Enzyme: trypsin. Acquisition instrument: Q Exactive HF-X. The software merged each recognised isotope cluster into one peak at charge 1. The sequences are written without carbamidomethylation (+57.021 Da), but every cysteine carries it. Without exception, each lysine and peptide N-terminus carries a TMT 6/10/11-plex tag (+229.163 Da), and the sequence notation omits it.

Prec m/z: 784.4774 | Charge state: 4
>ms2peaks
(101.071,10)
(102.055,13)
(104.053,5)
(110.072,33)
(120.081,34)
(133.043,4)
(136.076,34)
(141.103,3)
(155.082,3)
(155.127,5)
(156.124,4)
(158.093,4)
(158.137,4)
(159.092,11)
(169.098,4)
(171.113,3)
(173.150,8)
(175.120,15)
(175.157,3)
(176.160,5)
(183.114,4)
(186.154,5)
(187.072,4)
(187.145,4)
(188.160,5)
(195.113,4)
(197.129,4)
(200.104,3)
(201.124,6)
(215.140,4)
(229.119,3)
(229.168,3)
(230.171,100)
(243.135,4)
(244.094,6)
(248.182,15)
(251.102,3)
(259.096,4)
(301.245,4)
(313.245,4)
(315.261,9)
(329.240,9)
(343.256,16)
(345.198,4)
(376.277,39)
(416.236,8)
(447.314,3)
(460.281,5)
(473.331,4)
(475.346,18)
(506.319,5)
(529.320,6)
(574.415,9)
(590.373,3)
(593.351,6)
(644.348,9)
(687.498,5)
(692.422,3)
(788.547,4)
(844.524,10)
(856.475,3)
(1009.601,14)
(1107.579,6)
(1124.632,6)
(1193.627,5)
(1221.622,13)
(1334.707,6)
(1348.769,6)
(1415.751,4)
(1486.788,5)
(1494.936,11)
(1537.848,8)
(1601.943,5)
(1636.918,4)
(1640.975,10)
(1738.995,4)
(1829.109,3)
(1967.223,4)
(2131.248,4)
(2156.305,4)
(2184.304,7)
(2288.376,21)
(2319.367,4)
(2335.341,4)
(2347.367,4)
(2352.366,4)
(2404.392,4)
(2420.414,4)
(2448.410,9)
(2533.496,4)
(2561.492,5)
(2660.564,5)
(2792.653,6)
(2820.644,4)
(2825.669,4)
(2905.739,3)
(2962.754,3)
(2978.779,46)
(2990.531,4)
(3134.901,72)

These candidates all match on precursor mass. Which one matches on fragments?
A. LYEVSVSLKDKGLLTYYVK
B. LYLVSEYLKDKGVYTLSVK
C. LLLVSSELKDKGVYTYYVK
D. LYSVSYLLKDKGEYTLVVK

Choose D, LYSVSYLLKDKGEYTLVVK. Match counts for b and y ions: 7 for A, 6 for B, 5 for C and 18 for D.

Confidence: very high
Peak annotations:
102.055,E immonium
136.076,Y immonium
230.171,tag ion
315.261,a1
343.256,b1
376.277,y1
475.346,y2
506.319,b2
574.415,y3
593.351,b3
687.498,y4
692.422,b4
788.547,y5
1494.936,y9
1640.975,b10
1967.223,y11
2156.305,a13
2184.304,b13
2319.367,a14
2347.367,b14
2420.414,a15
2448.410,b15
2533.496,a16
2561.492,b16
2660.564,b17
2792.653,y18
3134.901,parent